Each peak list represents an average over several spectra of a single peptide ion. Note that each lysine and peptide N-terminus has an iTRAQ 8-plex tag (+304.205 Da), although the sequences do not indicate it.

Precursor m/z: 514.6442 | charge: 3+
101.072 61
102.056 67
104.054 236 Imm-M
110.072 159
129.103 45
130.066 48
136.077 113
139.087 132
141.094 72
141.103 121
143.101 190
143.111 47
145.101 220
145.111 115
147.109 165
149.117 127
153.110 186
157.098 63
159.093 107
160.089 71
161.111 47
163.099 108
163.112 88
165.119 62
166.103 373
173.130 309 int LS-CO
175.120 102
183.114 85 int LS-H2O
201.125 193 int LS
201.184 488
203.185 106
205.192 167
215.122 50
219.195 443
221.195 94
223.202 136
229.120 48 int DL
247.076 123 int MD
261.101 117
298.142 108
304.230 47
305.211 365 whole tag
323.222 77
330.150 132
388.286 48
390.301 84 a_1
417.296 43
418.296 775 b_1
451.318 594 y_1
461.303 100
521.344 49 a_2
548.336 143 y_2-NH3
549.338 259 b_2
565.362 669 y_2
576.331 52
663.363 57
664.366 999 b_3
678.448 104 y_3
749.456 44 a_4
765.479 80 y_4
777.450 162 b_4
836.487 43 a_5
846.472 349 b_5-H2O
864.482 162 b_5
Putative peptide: LMDLSINK
Conf.: 99%
PTMs: only the fixed ones | Calculated monoisotopic mass: 1540.9108 Da | Share of listed intensity explained: 53% | Cleavages seen: 7 of 7 | Order taken from the database: none

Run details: Sample species: Escherichia coli. Fragmentation was carried out by HCD.